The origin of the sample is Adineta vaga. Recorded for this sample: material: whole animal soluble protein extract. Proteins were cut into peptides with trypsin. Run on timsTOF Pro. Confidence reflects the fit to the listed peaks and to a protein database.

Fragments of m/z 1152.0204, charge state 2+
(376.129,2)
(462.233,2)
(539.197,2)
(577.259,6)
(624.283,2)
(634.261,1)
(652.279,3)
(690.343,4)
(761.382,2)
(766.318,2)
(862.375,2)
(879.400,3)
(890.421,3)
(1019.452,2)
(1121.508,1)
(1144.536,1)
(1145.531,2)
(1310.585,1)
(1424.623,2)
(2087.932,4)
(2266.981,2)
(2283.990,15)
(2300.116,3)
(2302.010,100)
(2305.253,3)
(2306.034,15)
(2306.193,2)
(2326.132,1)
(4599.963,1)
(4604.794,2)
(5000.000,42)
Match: SQC[Carbamidomethyl]YINLNQYEDAIEDATR (confidence 90%)
Mods: carbamidomethylation on C3 | Molecular formula: C96H147N27O37S | Theoretical neutral mass: 2302.0172 Da | Precursor mass error: +3.9 ppm | Matched intensity: 14% | Cleavages seen: 11 of 18 | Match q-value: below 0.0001 | Neutral mass: 2302.026 Da | Stretches of unproven order: S1-Q2, D12-E15, D16-R19
Interpreted peaks: 376.13 b3, 462.23 y4, 539.20 b4, 624.28 a5, 634.26 b5-18, 652.28 b5, 766.32 b6, 862.38 b7-17, 879.40 b7, 890.42 y8, 1019.45 y9, 1121.51 b9, 1310.59 y11, 1424.62 y12, 2087.93 y17